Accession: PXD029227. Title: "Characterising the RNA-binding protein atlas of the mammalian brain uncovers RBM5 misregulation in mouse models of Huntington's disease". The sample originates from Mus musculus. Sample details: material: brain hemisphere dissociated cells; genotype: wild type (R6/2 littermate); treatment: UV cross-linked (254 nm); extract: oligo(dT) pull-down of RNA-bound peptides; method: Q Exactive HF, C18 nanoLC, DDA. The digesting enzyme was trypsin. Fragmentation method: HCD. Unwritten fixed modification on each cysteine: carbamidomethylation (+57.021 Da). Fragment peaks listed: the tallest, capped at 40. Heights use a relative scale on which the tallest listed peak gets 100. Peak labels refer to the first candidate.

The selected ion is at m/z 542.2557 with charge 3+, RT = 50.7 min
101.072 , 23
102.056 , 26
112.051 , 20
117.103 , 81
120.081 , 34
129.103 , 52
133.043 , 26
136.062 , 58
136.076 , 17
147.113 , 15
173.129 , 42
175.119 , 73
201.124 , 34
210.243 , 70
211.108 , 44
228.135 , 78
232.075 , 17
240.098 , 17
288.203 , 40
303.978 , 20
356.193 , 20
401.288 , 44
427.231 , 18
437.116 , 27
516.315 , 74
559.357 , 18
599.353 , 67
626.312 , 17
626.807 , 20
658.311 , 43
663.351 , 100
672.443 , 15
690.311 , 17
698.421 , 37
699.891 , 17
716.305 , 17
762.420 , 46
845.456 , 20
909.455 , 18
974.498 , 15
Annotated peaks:
y1 +R	175.119
y2 +L	288.203
y3 +I	401.288
y4 +D	516.315
y5 +M[Oxidation]	663.351
y6 +V	762.420
y7 +M[Oxidation]	909.455
b2 +VQ	228.135
b3 +Q	356.193
b4 +A	427.231
b6 +CE	716.305
y5-CH4SO	599.353
y6-CH4SO	698.421
y7-CH4SO	845.456
y8-CH4SO	974.498
y11-H2O++	690.311
b2-NH3	211.108
int AC	232.075
int CEM[Oxidation]	437.116
Q immonium	101.072
E immonium	102.056
C(cam) immonium	133.043
Leading candidate: VQQACEM[Oxidation]VM[Oxidation]DILR
ID confidence: very strong, 99%
Close rivals: -
Chemical formula: C65H113N19O23S3
Share of listed intensity explained: 59%
Bonds covered: 10 of 12
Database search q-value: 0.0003
Protein: Far upstream element-binding protein 2 (Khsrp, Q3U0V1)
Location: 293-305
Protein's organism: Mus musculus
Order taken from the database: V1-Q2, C5-E6